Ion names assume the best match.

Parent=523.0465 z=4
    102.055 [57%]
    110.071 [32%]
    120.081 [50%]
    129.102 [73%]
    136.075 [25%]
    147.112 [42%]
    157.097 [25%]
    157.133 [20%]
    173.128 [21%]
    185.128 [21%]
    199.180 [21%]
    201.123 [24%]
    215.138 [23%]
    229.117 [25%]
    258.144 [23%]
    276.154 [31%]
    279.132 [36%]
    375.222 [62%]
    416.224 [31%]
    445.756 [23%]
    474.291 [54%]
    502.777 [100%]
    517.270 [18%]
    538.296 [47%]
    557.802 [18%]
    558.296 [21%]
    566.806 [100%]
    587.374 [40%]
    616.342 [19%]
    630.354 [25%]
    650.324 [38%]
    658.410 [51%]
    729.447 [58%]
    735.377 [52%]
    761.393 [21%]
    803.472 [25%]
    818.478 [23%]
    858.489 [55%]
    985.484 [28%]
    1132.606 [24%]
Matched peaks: 147.112 -> y1; 276.154 -> y2; 375.222 -> y3; 474.291 -> y4; 587.374 -> y5; 658.410 -> y6; 729.447 -> y7; 858.489 -> y8; 445.756 -> b8 2+; 502.777 -> b9 2+; 538.296 -> b10 2+; 1132.606 -> b11; 566.806 -> b11 2+; 616.342 -> b12 2+; 129.102 -> y1-H2O; 258.144 -> y2-H2O; 557.802 -> b11-H2O 2+; 558.296 -> b11-NH3 2+; 157.097 -> internal GV; 157.133 -> internal IA-CO; 185.128 -> internal IA; 201.123 -> internal VE-CO; 215.138 -> internal TI; 229.117 -> internal VE; 102.055 -> immonium E; 110.071 -> immonium H
Match: KPLHTIAENAGVEAALVVEK [almost certain, 99%]
Modifications: none
Molecular formula: C93H157N25O29
Theoretical neutral mass: 2088.1579 Da
Share of listed intensity explained: 72%
Backbone bonds with an ion: 12 of 19
Observed mass: 2088.157 Da

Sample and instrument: The material is from Actinia fragacea. Sample details: extract: SDT buffer protein extract, trypsin digest. enzyme=trypsin. Acquired on Q Exactive HF with HCD.